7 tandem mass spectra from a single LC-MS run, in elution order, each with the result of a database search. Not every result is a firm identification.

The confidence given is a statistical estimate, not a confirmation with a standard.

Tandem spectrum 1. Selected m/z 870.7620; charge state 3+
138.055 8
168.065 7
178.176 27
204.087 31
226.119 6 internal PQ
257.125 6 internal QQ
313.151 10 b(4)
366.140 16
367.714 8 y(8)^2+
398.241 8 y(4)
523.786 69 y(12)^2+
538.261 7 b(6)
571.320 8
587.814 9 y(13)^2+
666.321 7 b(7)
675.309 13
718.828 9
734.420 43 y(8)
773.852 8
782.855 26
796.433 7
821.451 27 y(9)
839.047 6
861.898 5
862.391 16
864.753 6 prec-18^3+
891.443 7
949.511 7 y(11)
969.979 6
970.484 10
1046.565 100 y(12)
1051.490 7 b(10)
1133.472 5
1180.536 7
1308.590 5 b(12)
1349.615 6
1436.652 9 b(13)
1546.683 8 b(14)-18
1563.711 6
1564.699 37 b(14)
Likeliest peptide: GGTPPQQQ(deam)QQQ(deam)QQQPGASPPAAPGPK
Assignment confidence: outside chance
Alternatives: GGTPPQQQQQ(deam)Q(deam)QQQPGASPPAAPGPK (outside chance); GGTPPQQQQ(deam)QQ(deam)QQQPGASPPAAPGPK (outside chance); GGTPPQQQQQ(deam)QQ(deam)QQPGASPPAAPGPK (outside chance)
Localization is not certain.

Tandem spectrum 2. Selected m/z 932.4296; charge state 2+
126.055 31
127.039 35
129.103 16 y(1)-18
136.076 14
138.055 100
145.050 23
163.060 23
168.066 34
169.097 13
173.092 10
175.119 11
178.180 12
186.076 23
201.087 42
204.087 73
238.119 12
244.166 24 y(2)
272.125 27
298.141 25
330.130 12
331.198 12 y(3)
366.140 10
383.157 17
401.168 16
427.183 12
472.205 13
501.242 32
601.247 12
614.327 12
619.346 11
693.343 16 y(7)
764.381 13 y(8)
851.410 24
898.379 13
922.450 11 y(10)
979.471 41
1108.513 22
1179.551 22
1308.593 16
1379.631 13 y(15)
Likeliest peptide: GSPTAAEGEAASAASSTSSPK
Assignment confidence: probable
Modifications: none | Formula: C74H122N22O34 | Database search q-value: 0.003 | Specificity: one end was not made by the enzyme

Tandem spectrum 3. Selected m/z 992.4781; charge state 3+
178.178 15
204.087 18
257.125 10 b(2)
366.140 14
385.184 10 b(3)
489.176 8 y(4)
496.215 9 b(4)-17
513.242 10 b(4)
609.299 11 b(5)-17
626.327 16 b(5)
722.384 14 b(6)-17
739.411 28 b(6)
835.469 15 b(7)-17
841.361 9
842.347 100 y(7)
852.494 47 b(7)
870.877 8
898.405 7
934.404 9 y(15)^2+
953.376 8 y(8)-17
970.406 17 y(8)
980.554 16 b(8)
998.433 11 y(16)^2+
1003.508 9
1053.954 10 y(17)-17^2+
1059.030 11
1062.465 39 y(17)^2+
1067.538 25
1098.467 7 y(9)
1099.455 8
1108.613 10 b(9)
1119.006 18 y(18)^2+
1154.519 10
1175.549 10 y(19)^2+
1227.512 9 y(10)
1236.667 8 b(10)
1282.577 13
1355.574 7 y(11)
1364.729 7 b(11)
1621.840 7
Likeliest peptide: QQQQLLIQQQQQQQQ(deam)QQPQQN(deam)HMS
Assignment confidence: uncertain
Alternatives: QQQQLLIQQQQQQQQQ(deam)QPQQN(deam)HMS (outside chance); QQQQLLIQQQQQQQ(deam)QQQPQQN(deam)HMS (outside chance)
Localization is not certain.
Protein match: Protein lin-7 homolog A (Lin7a, Q8JZS0)

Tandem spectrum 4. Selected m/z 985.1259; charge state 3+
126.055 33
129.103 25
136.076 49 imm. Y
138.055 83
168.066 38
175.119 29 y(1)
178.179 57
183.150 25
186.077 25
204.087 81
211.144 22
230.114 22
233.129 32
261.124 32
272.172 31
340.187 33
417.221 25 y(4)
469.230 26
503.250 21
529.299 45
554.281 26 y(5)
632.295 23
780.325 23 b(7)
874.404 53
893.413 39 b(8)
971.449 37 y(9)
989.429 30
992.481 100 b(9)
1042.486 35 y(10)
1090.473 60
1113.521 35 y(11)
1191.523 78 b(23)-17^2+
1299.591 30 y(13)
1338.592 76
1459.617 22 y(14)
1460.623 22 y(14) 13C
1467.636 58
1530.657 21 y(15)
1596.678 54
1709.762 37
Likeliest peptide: HVN(deam)GQDQIVPGLYAC(cam)GEAAC(cam)ASVHGANR with an M+1 precursor
Assignment confidence: probable
Modifications: deamidation on N3, carbamidomethylation on C15 and carbamidomethylation on C20 | Formula: C122H190N40O42S2

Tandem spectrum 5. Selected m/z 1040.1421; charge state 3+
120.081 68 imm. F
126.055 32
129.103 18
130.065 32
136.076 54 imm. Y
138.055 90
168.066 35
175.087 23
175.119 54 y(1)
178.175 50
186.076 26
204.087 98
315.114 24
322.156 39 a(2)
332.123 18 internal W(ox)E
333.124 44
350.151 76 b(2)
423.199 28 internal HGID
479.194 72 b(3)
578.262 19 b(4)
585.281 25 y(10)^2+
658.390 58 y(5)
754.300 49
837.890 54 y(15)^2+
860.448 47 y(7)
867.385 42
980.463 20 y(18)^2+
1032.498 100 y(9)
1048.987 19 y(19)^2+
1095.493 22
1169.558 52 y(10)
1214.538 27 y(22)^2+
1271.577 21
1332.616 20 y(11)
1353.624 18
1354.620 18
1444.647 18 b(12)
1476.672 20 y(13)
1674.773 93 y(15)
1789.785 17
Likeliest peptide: FW(ox)EVISDEHGIDPTGSYHGDSDLQLER
Assignment confidence: favoured

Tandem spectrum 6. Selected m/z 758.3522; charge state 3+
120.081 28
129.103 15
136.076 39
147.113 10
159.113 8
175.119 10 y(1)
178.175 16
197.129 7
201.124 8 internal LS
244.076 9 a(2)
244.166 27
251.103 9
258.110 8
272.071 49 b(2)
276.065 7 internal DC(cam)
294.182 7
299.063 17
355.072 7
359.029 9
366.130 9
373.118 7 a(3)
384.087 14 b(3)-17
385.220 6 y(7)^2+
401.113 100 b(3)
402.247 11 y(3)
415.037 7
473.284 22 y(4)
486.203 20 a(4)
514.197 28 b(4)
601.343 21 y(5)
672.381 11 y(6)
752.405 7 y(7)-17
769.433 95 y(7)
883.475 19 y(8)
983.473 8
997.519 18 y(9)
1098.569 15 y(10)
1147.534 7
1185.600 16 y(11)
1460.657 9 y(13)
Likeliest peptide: C(cam)Q(-nh3)EILSVDC(cam)STNNPAQANLR
Assignment confidence: favoured

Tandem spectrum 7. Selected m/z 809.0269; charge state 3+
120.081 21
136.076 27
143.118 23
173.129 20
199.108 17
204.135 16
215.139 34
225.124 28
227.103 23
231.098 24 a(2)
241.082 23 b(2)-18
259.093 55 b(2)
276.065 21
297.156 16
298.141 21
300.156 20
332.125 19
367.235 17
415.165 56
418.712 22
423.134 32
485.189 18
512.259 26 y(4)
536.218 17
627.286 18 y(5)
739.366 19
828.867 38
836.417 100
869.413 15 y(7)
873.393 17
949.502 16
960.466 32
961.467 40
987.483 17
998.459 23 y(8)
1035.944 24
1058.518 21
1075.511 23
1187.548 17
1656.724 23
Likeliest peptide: EEIPEEELN(deam)EDVEEIDHAER
Assignment confidence: uncertain
Alternatives: EEIPEEELNEDVEEIDHAER with an M+1 precursor (outside chance)
The 1 Da shift has two readings: isotope or deamidation.

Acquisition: Experimental condition: organism: Mus musculus; material: brain; treatment: hexosaminidase. Proteolytic enzyme: trypsin. Mass spectrometer Orbitrap Fusion Lumos, fragmentation HCD.